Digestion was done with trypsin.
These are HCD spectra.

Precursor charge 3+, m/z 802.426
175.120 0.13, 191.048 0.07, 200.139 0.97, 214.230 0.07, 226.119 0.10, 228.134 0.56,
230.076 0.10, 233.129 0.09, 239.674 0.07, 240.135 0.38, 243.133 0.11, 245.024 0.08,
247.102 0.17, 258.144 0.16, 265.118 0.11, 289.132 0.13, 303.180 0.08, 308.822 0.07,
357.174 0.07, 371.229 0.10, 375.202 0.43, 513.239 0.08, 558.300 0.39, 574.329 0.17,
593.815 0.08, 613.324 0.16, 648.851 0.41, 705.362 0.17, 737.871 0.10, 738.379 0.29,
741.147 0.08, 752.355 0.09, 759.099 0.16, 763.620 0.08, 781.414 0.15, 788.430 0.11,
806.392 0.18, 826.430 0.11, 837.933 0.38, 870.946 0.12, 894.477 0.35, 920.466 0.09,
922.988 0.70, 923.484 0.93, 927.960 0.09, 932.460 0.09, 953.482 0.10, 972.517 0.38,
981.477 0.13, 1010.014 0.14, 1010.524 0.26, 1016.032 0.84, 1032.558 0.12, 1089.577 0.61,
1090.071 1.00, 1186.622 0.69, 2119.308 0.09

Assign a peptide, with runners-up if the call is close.
1. NLFSVGLTVC[Carbamidomethyl]KPGLITC[Carbamidomethyl]LEQR [very strong]

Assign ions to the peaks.
200.139 a2, 923.484 y16(2+) iso1, 1016.032 y18(2+), 922.988 y16(2+), 1186.622 y10, 1089.577 y9, 228.134 b2, 375.202 b3, 648.851 y11-H2O(2+), 837.933 y14(2+), 972.517 y17(2+), 894.477 y15(2+), 806.392 y6, 175.120 y1, 289.132 int(C[Carbamidomethyl]K), 1032.558 y8, 243.133 int(LE), 737.871 y12(2+), 371.229 int(VGLT), 593.815 y10(2+), 303.180 y2

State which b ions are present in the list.
b2 and b3.

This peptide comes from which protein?
Zinc finger protein 195 (ZNF195, O14628), residues 39 to 59.